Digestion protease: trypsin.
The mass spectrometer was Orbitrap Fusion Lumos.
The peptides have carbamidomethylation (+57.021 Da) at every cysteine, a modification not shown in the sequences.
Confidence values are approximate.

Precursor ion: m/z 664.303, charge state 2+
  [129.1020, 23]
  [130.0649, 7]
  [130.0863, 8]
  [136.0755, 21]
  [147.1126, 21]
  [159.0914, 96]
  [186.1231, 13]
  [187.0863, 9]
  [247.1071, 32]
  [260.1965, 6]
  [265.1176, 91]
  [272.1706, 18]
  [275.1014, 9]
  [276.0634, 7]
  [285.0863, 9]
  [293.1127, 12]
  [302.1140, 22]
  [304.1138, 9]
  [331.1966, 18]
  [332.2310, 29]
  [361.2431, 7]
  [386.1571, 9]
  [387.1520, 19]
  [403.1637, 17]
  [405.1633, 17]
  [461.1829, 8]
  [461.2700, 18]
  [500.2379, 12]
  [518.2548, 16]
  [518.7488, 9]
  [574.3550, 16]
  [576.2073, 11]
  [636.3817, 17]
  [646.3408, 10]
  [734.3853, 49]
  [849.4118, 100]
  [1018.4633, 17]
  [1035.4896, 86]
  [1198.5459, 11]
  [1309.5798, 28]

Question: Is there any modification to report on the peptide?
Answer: None to report.

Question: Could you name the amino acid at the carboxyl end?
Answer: That is lysine (K).

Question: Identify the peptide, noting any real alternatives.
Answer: EYWDCLEGKK (prob. 99%)

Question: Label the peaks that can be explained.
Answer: y1 (147.11), y3 (332.23), y4 (461.27), y5 (574.36), y6 (734.39), y7 (849.41), y8 (1035.49), y9 (1198.55), b2 (293.11), y1-H2O (129.10), y1-NH3 (130.09), y8-NH3 (1018.46), b2-H2O (275.10), b3-H2O (461.18), b4-H2O (576.21), a2 (265.12), int(GK) (186.12), int(DC) (276.06), int(WD) (302.11), int(CLE) (403.16), immonium Y (136.08), immonium W (159.09)